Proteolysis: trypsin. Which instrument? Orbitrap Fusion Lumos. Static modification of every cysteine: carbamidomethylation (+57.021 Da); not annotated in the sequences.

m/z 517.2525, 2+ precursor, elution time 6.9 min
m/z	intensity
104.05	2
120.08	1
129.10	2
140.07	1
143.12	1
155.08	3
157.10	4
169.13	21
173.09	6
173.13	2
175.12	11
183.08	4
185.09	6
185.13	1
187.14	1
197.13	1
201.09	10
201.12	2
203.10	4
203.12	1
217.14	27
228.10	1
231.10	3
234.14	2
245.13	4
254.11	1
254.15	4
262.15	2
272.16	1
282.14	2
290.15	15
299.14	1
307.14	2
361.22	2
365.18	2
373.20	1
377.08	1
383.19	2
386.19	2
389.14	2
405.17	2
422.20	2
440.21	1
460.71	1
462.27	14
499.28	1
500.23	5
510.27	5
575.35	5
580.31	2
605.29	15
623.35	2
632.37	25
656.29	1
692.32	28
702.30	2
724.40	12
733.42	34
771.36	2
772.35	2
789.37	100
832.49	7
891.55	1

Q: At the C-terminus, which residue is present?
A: Arginine, R.

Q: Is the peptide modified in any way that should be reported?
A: No modification to report.

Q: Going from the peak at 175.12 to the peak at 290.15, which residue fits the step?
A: Observed 115.03, residue mass 115.03, matched to aspartate (D).

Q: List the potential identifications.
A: IMPSSLDDR
Estimated confidence: firm, 99%

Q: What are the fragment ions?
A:
- y(1), 175.12
- y(2), 290.15
- y(3), 405.17
- y(5), 605.29
- y(6), 692.32
- y(7), 789.37
- y(8)++, 460.71
- b(2), 245.13
- y(7)-H2O, 771.36
- y(7)-NH3, 772.35
- y(7)-H2O++, 386.19
- a(2), 217.14
- internal PS-CO, 157.10
- internal SL-CO, 173.13
- internal PS, 185.09
- internal SL, 201.12
- internal PSSLD, 500.23
- imm M, 104.05
Likely also present: EAVTGITVSR, charge 2, m/z 516.79; its peaks: b(2) 201.09, y(2) 262.15, y(3) 361.22, y(4) 462.27, y(5) 575.35, y(6) 632.37, y(7) 733.42, y(8) 832.49